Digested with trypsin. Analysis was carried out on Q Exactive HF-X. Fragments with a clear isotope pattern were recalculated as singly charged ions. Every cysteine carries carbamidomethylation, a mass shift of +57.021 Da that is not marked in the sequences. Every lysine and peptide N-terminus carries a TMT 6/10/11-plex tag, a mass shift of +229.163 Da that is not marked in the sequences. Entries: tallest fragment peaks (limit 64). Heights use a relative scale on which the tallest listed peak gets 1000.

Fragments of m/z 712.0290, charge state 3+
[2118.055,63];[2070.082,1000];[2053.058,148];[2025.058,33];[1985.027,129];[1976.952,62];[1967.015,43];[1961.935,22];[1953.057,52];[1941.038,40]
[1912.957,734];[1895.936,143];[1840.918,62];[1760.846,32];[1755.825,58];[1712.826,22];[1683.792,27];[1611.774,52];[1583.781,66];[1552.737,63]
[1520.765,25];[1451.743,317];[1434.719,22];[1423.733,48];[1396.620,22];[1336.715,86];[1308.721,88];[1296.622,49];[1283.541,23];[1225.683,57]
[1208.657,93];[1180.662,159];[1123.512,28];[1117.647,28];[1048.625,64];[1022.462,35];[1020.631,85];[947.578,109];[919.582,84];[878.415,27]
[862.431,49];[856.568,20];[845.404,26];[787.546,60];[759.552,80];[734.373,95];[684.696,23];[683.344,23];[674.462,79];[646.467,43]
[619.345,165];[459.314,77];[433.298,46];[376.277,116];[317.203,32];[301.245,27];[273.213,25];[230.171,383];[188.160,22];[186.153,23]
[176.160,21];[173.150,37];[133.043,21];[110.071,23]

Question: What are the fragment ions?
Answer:
ion	m/z
Imm-C(cam)	133.043
intact tag	230.171
b1	317.203
y1	376.277
y2-64	459.314
y3-64	619.345
a2	646.467
b2	674.462
y3	683.344
y4-64	734.373
a3	759.552
b3	787.546
y5-64	862.431
a4	919.582
b4	947.578
a5	1020.631
y6-64	1022.462
b5	1048.625
y7-64	1123.512
a6	1180.662
b6	1208.657
y8-64	1283.541
a7	1308.721
b7	1336.715
y9-64	1396.620
b8-17	1434.719
b8	1451.743
a9	1583.781
b9	1611.774

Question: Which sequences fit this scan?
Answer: SKLCTCQDCM[+15.9949]K (0.99)